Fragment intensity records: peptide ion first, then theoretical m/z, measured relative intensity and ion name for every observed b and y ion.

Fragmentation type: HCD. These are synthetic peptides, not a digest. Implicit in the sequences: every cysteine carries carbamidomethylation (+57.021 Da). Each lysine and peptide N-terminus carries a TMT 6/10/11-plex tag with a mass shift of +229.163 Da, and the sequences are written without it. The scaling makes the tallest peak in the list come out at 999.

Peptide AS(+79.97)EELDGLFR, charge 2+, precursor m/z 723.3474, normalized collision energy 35
492.293;999 [y4] 175.119;350 [y1] 301.207;220 [b1] 954.402;100 [b6] 720.404;90 [y6] 978.489;90 [y8]
726.291;70 [b4] 849.446;70 [y7] 468.206;50 [b2] 607.320;50 [y5] 322.187;40 [y2] 1011.423;40 [b7]
839.375;30 [b5] 435.271;20 [y3] 597.248;20 [b3] 1124.507;20 [b8]

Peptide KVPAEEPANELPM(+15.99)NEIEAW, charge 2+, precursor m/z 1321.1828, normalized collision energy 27
1005.435;999 [y8] 1219.138;659 [b18++] 1183.619;569 [b17++] 1636.931;519 [b11] 686.497;500 [b2] 1062.556;470 [b15++]
1119.098;470 [b16++] 1112.672;440 [b6] 818.969;410 [b11++] 587.428;190 [b1] 762.427;160 [b10++] 983.629;160 [b5]
1523.847;140 [b10] 998.035;100 [b14++] 1118.519;100 [y9] 941.013;80 [b13++] 854.586;60 [b4] 1394.804;60 [b9]
1529.694;50 [y13] 867.496;40 [b12++] 276.134;30 [y2] 205.097;20 [y1] 405.177;20 [y3] 518.261;20 [y4]
697.906;20 [b9++] 761.346;20 [y6] 1209.724;10 [b7] 1247.561;10 [y10] 1361.604;10 [y11]

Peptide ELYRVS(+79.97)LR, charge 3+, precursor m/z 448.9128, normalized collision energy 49
359.213;999 [b1] 175.119;659 [y1] 472.297;470 [b2] 396.234;180 [b4++] 635.360;130 [b3] 288.203;120 [y2]
890.530;20 [b5]

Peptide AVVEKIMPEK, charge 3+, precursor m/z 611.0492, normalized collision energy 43
602.371;999 [y3] 376.276;809 [y1] 301.207;569 [b1] 400.276;519 [b2] 493.326;420 [b5++] 733.412;340 [y4]
499.344;290 [b3] 549.868;270 [b6++] 628.387;270 [b4] 615.388;180 [b7++] 846.496;120 [y5] 505.318;110 [y2]
666.902;60 [y7++] 716.436;60 [y8++] 765.970;60 [y9++] 985.645;50 [b5] 728.436;40 [b9++] 301.689;30 [y3++]
1098.729;20 [b6]

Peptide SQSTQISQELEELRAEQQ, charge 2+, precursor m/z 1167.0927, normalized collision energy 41
761.399;999 [b5] 317.202;839 [b1] 445.261;649 [b2] 744.400;549 [y6] 532.293;509 [b3] 633.341;509 [b4]
874.483;400 [b6] 873.442;240 [y7] 1459.702;220 [y12] 961.515;200 [b7] 1115.569;180 [y9] 1218.616;160 [b9]
147.076;140 [y1] 631.316;130 [y5] 1089.574;110 [b8] 1572.786;90 [y13] 275.135;80 [y2] 1002.485;70 [y8]
1244.612;70 [y10] 1372.670;50 [y11] 475.215;40 [y4] 929.989;40 [b14++] 558.288;30 [y9++] 1030.029;30 [b16++]
1700.845;30 [y14] 404.178;20 [y3] 1094.058;20 [b17++]

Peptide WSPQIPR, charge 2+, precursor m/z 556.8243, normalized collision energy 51
503.282;999 [b2] 175.119;430 [y1] 272.172;410 [y2] 416.250;410 [b1] 728.393;150 [b4] 610.367;110 [y5]
385.256;60 [y3] 697.399;60 [y6] 600.334;30 [b3] 513.314;20 [y4]

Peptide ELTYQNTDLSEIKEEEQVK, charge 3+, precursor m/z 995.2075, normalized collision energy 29
376.276;999 [y1] 895.519;999 [y11++] 359.213;666 [b1] 1194.584;666 [b8] 573.345;333 [b3] 730.940;333 [y8++]
1256.663;333 [y17++]

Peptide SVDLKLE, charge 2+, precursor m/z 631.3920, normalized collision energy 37
531.298;999 [b3] 501.323;609 [b5++] 731.486;539 [y4] 557.865;400 [b6++] 317.202;260 [b1] 846.513;260 [y5]
416.271;200 [b2] 644.382;190 [b4] 618.402;160 [y3] 945.582;150 [y6]

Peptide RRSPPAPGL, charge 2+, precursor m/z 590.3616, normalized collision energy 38
551.319;999 [y6] 286.176;889 [y3] 447.777;300 [b6++] 524.814;210 [b8++] 386.271;150 [b1] 412.259;130 [b5++]
542.372;100 [b2] 629.404;100 [b3] 794.452;80 [y8] 454.266;70 [y5] 496.304;70 [b7++] 894.547;60 [b6]
189.123;50 [y2] 357.213;40 [y4] 638.351;40 [y7]